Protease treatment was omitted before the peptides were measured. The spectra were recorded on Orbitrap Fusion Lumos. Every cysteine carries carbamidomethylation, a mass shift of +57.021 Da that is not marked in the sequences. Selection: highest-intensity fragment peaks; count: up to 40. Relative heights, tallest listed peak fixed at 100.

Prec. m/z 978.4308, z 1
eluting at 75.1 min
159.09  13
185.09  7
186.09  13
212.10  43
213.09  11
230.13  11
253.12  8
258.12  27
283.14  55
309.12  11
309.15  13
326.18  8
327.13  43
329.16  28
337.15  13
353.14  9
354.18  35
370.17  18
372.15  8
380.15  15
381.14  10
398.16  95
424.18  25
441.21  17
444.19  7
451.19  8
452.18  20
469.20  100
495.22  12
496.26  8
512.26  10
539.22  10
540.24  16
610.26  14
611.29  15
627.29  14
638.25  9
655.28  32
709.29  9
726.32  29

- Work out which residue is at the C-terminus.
  Tyrosine, i.e. Y.

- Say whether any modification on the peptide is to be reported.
  Modifications to report: none.

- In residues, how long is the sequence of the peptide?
  Number of residues: 9.

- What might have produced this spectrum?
  DPNAAWAAY - 99%

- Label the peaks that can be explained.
  253.12,y2
213.09,b2
327.13,b3
398.16,b4
469.20,b5
655.28,b6
726.32,b7
380.15,b4-H2O
381.14,b4-NH3
451.19,b5-H2O
452.18,b5-NH3
638.25,b6-NH3
709.29,b7-NH3
185.09,a2
370.17,a4
441.21,a5
627.29,a6
186.09,internal NA
212.10,internal PN
230.13,internal AW-CO
258.12,internal AW
283.14,internal PNA
329.16,internal AAW
354.18,internal PNAA
611.29,internal PNAAWA
159.09,W immonium